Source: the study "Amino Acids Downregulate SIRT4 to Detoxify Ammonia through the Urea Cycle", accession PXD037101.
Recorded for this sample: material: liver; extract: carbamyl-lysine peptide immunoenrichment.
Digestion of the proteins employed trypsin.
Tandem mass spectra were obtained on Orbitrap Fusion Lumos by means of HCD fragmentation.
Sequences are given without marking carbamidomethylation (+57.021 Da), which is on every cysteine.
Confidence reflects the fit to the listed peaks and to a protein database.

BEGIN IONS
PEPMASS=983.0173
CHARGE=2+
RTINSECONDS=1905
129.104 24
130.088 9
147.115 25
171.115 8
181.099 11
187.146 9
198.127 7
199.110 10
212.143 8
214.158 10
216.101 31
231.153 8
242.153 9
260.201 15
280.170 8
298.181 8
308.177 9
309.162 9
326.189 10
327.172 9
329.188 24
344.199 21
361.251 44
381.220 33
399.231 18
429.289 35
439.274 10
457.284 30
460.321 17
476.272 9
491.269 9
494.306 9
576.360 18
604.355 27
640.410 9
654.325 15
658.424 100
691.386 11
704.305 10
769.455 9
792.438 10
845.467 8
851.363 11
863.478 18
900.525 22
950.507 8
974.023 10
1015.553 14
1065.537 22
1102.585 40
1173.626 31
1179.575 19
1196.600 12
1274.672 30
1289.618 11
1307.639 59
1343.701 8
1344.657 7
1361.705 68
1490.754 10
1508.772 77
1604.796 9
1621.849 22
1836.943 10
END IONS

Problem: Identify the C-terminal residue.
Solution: Residue: lysine (K).

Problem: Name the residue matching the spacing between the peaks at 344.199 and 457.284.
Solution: The spacing comes out at 113.085. That corresponds to leucine or isoleucine (L/I), residue mass 113.084.

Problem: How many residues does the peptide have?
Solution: Its length is 18 residues.

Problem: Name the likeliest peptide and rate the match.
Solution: KSQIFSTASDNQPTVTIK
Certainty: 99%

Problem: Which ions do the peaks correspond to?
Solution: y1 147.115, y2 260.201, y3 361.251, y4 460.321, y6 658.424, y8 900.525, y9 1015.553, y10 1102.585, y11 1173.626, y12 1274.672, y13 1361.705, y14 1508.772, y15 1621.849, y17 1836.943, b3 344.199, b4 457.284, b5 604.355, b6 691.386, b7 792.438, b8 863.478, b9 950.507, b10 1065.537, b11 1179.575, b12 1307.639, b12^2 654.325, b15 1604.796, y1-H2O 129.104, y1-NH3 130.088, y6-H2O 640.410, y7-NH3 769.455, y13-H2O 1343.701, y13-NH3 1344.657, y14-H2O 1490.754, b2-H2O 198.127, b2-NH3 199.110, b3-H2O 326.189, b3-NH3 327.172, b4-H2O 439.274, b8-H2O 845.467, b12-H2O 1289.618, a4 429.289, a5 576.360, precursor-H2O^2 974.023, int. QI-CO 214.158, int. SQ 216.101, int. QI 242.153, int. PTV-H2O 280.170, int. PTV 298.181, int. SQI 329.188, int. PTVT 399.231

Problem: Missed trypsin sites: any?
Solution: The missed-cleavage count is 1, with no cut after K1.

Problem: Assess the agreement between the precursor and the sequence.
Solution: Calc. m/z 983.0180, error -0.7 ppm.

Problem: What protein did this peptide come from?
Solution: Endoplasmic reticulum chaperone BiP (Hspa5, P20029), residues 448 to 465.

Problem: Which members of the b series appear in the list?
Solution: b3, b4, b5, b6, b7, b8, b9, b10, b11, b12 and b15.